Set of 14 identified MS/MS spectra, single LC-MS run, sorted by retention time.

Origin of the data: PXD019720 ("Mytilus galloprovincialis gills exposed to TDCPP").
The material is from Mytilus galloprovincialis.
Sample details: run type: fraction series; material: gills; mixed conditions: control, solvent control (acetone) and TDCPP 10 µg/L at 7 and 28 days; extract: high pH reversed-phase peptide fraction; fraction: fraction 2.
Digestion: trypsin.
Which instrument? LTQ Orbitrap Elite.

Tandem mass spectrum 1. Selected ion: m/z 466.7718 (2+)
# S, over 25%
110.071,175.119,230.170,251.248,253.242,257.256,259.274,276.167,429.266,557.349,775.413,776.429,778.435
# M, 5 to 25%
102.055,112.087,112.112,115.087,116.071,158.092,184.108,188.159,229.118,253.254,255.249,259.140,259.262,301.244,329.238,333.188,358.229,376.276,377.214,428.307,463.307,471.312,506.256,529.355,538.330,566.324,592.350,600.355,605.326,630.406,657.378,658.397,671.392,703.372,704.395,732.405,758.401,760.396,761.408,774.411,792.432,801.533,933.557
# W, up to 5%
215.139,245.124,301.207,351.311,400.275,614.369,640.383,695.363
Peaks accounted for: 175.119 y1+ +R | 333.188 y3+ +AS | 400.275 b2+ +[+229.1629]-GL | 471.312 b3+ +A | 600.355 b4+ +E | 671.392 b5+ +A | 158.092 y1-NH3+ | 245.124 y2-NH3+ | 102.055 imm(E) | 112.087 imm(R-NH3) | 230.170 cleaved tag
Suggested sequence: [+229.1629]-GLAEASR
Reliability: fairly high
Formula: C36[13C]4H70N11[15N]O13 | Monoisotopic mass: 931.5290 Da | Explained intensity: 16% | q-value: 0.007

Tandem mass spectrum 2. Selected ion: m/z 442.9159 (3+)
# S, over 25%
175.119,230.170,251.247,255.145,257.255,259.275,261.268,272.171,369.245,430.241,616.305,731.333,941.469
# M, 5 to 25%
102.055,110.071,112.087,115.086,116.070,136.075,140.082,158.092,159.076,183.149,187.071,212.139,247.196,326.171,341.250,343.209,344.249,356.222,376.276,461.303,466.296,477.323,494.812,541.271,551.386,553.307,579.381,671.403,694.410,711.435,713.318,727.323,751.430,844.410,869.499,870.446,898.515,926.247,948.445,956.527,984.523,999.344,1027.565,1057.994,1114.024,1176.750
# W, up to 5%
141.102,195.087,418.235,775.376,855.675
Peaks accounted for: 175.119 y1+ +R | 272.171 y2+ +P | 343.209 y3+ +A | 430.241 y4+ +S | 616.305 y6+ +GE | 731.333 y7+ +D | 844.410 y8+ +L | 941.469 y9+ +P | 711.435 b4+ | 356.222 b4++ | 984.523 b7+ +GES | 158.092 y1-NH3+ | 255.145 y2-NH3+ | 541.271 y5-H2O+ | 713.318 y7-H2O+ | 466.296 b2-NH3+ | 579.381 b3-NH3+ | 694.410 b4-NH3+ | 751.430 b5-NH3+ | 159.076 internal SA | 187.071 internal GE | 326.171 internal PLD | 102.055 imm(E) | 112.087 imm(R-NH3) | 230.170 cleaved tag
Suggested sequence: [+229.1629]-RPLDGESAPR
Reliability: high
Formula: C53[13C]4H96N17[15N]O18 | Monoisotopic mass: 1325.7255 Da | Explained intensity: 52% | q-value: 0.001

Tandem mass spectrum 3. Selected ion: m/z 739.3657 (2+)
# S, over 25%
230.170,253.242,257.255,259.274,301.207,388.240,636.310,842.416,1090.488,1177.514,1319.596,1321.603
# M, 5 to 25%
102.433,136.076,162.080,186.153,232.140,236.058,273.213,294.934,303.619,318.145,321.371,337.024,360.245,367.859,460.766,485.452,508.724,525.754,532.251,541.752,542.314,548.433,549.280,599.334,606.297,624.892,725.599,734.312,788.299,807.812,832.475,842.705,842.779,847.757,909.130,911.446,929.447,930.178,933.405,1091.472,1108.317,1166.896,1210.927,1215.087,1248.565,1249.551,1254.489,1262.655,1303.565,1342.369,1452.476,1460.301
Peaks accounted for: 232.140 y2+ +GR | 549.280 y5+ +PGY | 636.310 y6+ +S | 1090.488 y12+ | 1177.514 y13+ +S | 301.207 b1+ +[+229.1629]-A | 388.240 b2+ +S | 542.314 b4+ +PG | 599.334 b5+ +G | 842.416 b8+ +AGD | 929.447 b9+ +S | 532.251 y5-NH3+ | 734.312 y7-NH3+ | 911.446 b9-H2O+ | 273.213 a1+ | 360.245 a2+ | 318.145 internal PGY | 136.076 imm(Y) | 230.170 cleaved tag
Suggested sequence: [+229.1629]-ASPGGAGDSPGYGR
Reliability: high
Formula: C59[13C]4H97N18[15N]O22 | Monoisotopic mass: 1476.7160 Da | Explained intensity: 43% | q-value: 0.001

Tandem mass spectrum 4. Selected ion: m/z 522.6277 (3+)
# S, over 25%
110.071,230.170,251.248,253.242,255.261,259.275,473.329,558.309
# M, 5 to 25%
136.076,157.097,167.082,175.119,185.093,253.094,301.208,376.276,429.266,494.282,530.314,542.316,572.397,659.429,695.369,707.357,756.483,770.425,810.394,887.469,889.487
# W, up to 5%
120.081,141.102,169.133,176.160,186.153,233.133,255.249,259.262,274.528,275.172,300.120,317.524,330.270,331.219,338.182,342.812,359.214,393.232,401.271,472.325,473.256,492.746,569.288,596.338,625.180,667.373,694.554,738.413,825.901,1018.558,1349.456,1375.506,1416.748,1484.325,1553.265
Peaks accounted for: 376.276 y1+ +K[+229.1629] | 473.329 y2+ +P | 572.397 y3+ +V | 659.429 y4+ +S | 756.483 y5+ +P | 301.208 b1+ +[+229.1629]-A | 429.266 b2+ +Q | 558.309 b3+ +E | 695.369 b4+ +H | 810.394 b5+ +D | 401.271 a2+ | 530.314 a3+ | 667.373 a4+ | 157.097 internal PS-CO | 167.082 internal PS-H2O | 185.093 internal PS | 253.094 internal HD | 300.120 internal DPS | 110.071 imm(H) | 230.170 cleaved tag
Suggested sequence: [+229.1629]-AQEHDPSVPK[+229.1629]
Reliability: high
Formula: C63[13C]8H114N16[15N]2O21 | Monoisotopic mass: 1564.8615 Da | Explained intensity: 55% | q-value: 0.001

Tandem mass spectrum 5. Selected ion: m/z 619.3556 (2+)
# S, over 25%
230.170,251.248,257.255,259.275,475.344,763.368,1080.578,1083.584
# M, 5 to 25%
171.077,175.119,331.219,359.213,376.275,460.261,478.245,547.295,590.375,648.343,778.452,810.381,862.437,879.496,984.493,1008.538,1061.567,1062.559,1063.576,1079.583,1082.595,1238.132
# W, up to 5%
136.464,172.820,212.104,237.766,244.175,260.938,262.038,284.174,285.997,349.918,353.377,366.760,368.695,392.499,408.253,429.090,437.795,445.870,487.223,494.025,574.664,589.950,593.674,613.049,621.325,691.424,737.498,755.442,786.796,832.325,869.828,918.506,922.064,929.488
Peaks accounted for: 376.275 y1+ +K[+229.1629] | 475.344 y2+ +V | 590.375 y3+ +D | 691.424 y4+ +T | 778.452 y5+ +S | 879.496 y6+ +T | 359.213 b1+ +[+229.1629]-E | 460.261 b2+ +T | 547.295 b3+ +S | 648.343 b4+ +T | 763.368 b5+ +D | 862.437 b6+ +V | 331.219 a1+ | 230.170 cleaved tag
Suggested sequence: [+229.1629]-ETSTDVK[+229.1629]
Reliability: high
Formula: C47[13C]8H94N10[15N]2O19 | Monoisotopic mass: 1236.6967 Da | Explained intensity: 29% | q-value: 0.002

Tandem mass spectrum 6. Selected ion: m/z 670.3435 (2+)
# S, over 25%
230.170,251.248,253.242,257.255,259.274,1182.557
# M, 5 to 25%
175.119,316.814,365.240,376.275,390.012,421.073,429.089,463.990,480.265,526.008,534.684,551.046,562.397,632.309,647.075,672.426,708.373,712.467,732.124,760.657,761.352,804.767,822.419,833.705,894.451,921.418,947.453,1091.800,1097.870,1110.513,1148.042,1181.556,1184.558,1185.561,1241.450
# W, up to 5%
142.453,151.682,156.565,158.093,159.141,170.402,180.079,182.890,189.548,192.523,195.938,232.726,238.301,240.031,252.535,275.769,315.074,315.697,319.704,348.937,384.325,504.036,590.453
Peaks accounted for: 175.119 y1+ +R | 632.309 y6+ | 761.352 y7+ +E | 947.453 y9+ +SV | 480.265 b2+ +[+229.1629]-YS | 708.373 b4+ +VE | 822.419 b5+ +N | 158.093 y1-NH3+ | 365.240 a1+ | 230.170 cleaved tag
Suggested sequence: [+229.1629]-YSVENASGQR
Reliability: fairly high
Formula: C53[13C]4H91N16[15N]O20 | Monoisotopic mass: 1338.6731 Da | Explained intensity: 18% | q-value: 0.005

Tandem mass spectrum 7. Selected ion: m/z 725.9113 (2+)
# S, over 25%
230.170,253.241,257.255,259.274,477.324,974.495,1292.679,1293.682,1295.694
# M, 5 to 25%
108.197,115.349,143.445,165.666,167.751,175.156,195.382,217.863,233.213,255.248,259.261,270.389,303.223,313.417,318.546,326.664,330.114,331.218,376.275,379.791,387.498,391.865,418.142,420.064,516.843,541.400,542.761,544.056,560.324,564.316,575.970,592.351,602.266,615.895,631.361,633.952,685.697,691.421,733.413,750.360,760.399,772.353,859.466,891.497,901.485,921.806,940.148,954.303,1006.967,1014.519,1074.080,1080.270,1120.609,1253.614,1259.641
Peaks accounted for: 376.275 y1+ +K[+229.1629] | 477.324 y2+ +T | 592.351 y3+ +D | 691.421 y4+ +V | 891.497 y6+ +AE | 1120.609 y8+ +TQ | 331.218 b1+ +[+229.1629]-T | 560.324 b3+ +TQ | 631.361 b4+ +A | 760.399 b5+ +E | 859.466 b6+ +V | 974.495 b7+ +D | 303.223 a1+ | 230.170 cleaved tag
Suggested sequence: [+229.1629]-TTQAEVDTK[+229.1629]
Reliability: high
Formula: C56[13C]8H109N13[15N]2O22 | Monoisotopic mass: 1449.8081 Da | Explained intensity: 31% | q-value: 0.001

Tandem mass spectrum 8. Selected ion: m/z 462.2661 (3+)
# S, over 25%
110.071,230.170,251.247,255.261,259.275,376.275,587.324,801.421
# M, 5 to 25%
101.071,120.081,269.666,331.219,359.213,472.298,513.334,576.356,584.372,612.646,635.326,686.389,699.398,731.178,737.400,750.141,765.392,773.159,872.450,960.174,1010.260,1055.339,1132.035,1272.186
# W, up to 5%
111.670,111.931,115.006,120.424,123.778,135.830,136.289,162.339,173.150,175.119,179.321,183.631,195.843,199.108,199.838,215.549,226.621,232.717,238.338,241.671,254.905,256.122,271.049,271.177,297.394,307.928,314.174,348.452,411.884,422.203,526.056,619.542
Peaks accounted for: 376.275 y1+ +K[+229.1629] | 513.334 y2+ +H | 584.372 y3+ +A | 699.398 y4+ +D | 359.213 b1+ +[+229.1629]-E | 472.298 b2+ +L | 587.324 b3+ +D | 686.389 b4+ +V | 801.421 b5+ +D | 872.450 b6+ +A | 331.219 a1+ | 110.071 imm(H) | 230.170 cleaved tag
Suggested sequence: [+229.1629]-ELDVDAHK[+229.1629]
Reliability: high
Formula: C55[13C]8H103N13[15N]2O19 | Monoisotopic mass: 1383.7764 Da | Explained intensity: 54% | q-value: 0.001

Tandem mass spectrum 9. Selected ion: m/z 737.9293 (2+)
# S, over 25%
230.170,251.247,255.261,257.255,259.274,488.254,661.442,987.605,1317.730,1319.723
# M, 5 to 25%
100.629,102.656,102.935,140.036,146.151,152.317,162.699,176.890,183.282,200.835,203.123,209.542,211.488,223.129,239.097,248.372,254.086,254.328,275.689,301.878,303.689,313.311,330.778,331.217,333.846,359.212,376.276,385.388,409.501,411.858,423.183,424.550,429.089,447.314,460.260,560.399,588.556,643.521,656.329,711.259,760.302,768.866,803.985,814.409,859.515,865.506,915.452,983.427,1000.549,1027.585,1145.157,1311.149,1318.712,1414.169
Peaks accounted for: 376.276 y1+ +K[+229.1629] | 447.314 y2+ +A | 560.399 y3+ +L | 661.442 y4+ +T | 987.605 y7+ +PTQ | 359.212 b1+ +[+229.1629]-E | 488.254 b2+ +E | 814.409 b5+ +PTQ | 915.452 b6+ +T | 331.217 a1+ | 460.260 a2+ | 230.170 cleaved tag
Suggested sequence: [+229.1629]-EEPTQTLAK[+229.1629]
Reliability: high
Formula: C59[13C]8H113N13[15N]2O21 | Monoisotopic mass: 1473.8445 Da | Explained intensity: 25% | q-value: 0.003

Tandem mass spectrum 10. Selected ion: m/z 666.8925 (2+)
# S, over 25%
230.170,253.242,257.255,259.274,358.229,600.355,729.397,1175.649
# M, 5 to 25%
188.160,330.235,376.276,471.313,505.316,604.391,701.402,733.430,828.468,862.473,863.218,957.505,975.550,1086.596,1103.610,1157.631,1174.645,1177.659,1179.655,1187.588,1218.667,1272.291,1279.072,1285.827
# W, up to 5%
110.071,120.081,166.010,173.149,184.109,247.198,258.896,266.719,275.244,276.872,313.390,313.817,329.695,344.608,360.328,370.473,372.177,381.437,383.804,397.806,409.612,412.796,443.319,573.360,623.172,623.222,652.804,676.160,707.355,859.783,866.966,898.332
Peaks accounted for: 376.276 y1+ +K[+229.1629] | 505.316 y2+ +E | 604.391 y3+ +V | 733.430 y4+ +E | 862.473 y5+ +E | 975.550 y6+ +I | 358.229 b1+ +[+229.1629]-Q | 471.313 b2+ +I | 600.355 b3+ +E | 729.397 b4+ +E | 828.468 b5+ +V | 957.505 b6+ +E | 330.235 a1+ | 443.319 a2+ | 701.402 a4+ | 372.177 internal IEE | 230.170 cleaved tag
Suggested sequence: [+229.1629]-QIEEVEK[+229.1629]
Reliability: high
Formula: C53[13C]8H103N11[15N]2O19 | Monoisotopic mass: 1331.7702 Da | Explained intensity: 37% | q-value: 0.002

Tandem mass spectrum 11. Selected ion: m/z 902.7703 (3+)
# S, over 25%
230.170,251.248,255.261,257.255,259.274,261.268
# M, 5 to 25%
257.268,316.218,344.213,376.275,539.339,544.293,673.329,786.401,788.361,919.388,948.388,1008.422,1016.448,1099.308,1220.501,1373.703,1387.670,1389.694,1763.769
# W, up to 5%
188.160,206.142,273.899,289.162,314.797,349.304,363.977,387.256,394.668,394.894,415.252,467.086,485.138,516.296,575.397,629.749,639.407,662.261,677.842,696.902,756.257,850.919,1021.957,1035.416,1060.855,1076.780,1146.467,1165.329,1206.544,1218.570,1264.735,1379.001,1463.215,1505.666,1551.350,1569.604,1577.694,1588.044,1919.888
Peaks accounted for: 376.275 y1+ +K[+229.1629] | 539.339 y2+ +Y | 786.401 y4+ +C[+57.0215]S | 1016.448 y6+ +DD | 1373.703 y7+ +K[+229.1629] | 344.213 b1+ +[+229.1629]-N | 415.252 b2+ +A | 544.293 b3+ +E | 673.329 b4+ +E | 788.361 b5+ +D | 948.388 b6+ +C[+57.0215] | 1035.416 b7+ +S | 1220.501 b9+ +QG | 1146.467 b8-NH3+ | 316.218 a1+ | 387.256 a2+ | 516.296 a3+ | 230.170 cleaved tag
Suggested sequence: [+229.1629]-NAEEDC[+57.0215]SQGIK[+229.1629]DDC[+57.0215]SYK[+229.1629]
Reliability: high
Formula: C103[13C]12H183N26[15N]3O41S2 | Monoisotopic mass: 2705.2881 Da | Explained intensity: 24% | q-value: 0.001

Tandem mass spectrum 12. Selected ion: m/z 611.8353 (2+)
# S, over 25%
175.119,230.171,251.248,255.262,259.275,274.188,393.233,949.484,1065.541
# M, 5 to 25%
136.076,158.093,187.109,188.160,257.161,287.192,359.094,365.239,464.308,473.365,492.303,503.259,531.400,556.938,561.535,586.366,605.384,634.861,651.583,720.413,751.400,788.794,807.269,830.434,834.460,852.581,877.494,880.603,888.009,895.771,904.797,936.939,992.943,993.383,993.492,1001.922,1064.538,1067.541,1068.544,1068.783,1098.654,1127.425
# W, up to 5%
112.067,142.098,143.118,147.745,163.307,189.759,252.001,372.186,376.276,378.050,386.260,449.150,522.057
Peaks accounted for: 175.119 y1+ +R | 274.188 y2+ +V | 503.259 y4+ +ND | 830.434 y7+ +VLD | 393.233 b1+ +[+229.1629]-Y | 492.303 b2+ +V | 605.384 b3+ +L | 720.413 b4+ +D | 834.460 b5+ +N | 949.484 b6+ +D | 158.093 y1-NH3+ | 257.161 y2-NH3+ | 372.186 y3-NH3+ | 365.239 a1+ | 464.308 a2+ | 136.076 imm(Y) | 230.171 cleaved tag
Suggested sequence: [+229.1629]-YVLDNDVR
Reliability: high
Formula: C51[13C]4H88N13[15N]O17 | Monoisotopic mass: 1221.6556 Da | Explained intensity: 45% | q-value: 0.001

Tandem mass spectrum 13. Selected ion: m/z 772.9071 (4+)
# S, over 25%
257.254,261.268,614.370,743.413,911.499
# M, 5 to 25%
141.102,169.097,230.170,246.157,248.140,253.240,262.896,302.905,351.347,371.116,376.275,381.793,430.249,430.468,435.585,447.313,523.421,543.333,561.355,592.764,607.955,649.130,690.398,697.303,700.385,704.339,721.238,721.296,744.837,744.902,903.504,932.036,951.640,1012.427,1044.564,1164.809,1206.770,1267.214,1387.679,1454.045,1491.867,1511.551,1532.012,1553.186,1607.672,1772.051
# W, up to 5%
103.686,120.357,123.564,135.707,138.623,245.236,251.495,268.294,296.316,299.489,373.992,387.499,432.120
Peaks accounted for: 376.275 y1+ +K[+229.1629] | 447.313 y2+ +A | 561.355 y3+ +N | 690.398 y4+ +E | 903.504 y6+ +NV | 430.249 b2+ +[+229.1629]-AE | 543.333 b3+ +L | 614.370 b4+ +A | 743.413 b5+ +E | 911.499 b7+ +PA | 230.170 cleaved tag
Suggested sequence: [+229.1629]-AELAEPAVDDDPK[+229.1629]FNDNVENAK[+229.1629]
Reliability: fairly high
Formula: C126[13C]12H217N30[15N]3O46 | Monoisotopic mass: 3087.5969 Da | Explained intensity: 42% | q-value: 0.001

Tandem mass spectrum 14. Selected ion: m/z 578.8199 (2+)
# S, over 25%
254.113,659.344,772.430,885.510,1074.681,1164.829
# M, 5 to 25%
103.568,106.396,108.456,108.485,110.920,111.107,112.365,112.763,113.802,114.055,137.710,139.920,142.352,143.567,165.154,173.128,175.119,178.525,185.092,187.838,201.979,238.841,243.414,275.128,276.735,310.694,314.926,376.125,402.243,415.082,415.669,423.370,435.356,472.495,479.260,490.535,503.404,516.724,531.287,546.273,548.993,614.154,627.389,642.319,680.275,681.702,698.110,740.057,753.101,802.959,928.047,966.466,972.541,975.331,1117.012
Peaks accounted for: 175.119 y1+ +R | 402.243 y3+ +NL | 531.287 y4+ +E | 659.344 y5+ +Q | 772.430 y6+ +L | 885.510 y7+ +L | 972.541 y8+ +S | 114.055 b1+ +[+42.0106]-A | 185.092 b2+ +A | 642.319 y5-NH3+ | 254.113 b3-H2O+
Suggested sequence: [+42.0106]-AASLLQENLR
Reliability: high
Formula: C49H85N15O17 | Monoisotopic mass: 1155.6248 Da | Explained intensity: 31% | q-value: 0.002